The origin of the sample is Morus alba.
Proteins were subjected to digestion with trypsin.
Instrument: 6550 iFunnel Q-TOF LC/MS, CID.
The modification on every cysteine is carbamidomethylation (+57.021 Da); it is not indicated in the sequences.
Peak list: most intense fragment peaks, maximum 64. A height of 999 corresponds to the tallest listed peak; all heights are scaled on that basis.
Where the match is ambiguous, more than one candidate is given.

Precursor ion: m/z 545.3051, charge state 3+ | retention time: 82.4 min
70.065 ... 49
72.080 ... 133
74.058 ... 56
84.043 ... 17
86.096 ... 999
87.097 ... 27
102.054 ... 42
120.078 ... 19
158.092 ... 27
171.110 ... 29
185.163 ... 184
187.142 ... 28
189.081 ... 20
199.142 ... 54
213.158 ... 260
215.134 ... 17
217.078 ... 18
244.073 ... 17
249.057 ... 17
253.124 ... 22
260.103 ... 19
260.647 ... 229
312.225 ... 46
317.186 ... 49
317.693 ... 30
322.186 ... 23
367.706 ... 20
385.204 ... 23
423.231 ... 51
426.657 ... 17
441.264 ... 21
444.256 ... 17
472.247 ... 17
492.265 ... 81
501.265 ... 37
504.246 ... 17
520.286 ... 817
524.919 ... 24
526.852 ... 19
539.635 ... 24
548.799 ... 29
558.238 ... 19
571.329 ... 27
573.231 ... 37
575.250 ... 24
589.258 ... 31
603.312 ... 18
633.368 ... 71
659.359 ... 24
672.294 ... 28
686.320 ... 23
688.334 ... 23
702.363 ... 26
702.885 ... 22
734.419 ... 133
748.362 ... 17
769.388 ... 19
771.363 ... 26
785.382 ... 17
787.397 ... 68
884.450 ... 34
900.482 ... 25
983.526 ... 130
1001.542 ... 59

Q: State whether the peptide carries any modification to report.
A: None to report.

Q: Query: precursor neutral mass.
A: M = (m/z − 1.00728) × 3 = 1632.893 Da.

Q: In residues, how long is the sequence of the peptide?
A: The peptide is 14 residues long.

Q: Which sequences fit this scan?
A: {"VLVVCSELTIPTFR": 0.99}

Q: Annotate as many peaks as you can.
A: Imm-L/I (86.096), y4 (520.286), b2 (213.158), y4++ (260.647), a2 (185.163), Imm-V (72.080), y6 (734.419), b9-H2O (983.526), y5 (633.368), b7 (787.397), b9 (1001.542), Imm-T (74.058), VV internal (199.142), y3 (423.231), Imm-P (70.065), y5++ (317.186), b3 (312.225), Imm-E (102.054), b5 (571.329), y1-NH3 (158.092), y12-H2O++ (702.363), b8 (900.482), parent-NH3+++ (539.635), y2 (322.186), y6++ (367.706), VC internal (260.103), b7-H2O (769.388), Imm-F (120.078), Imm-E-H2O (84.043)

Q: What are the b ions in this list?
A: b2, b3, b5, b7, b8 and b9.

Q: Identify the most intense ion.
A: It is Imm-L/I at m/z 86.096: the immonium ion of leucine or isoleucine.

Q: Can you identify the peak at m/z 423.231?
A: m/z 423.231 = y3; the last 3 residues (TFR), charge 1+.

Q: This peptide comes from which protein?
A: Chalcone synthase 3 (CHS3, A0A0M3STX2), residues 192 to 205; the same sequence is also encoded elsewhere (other genes: 9).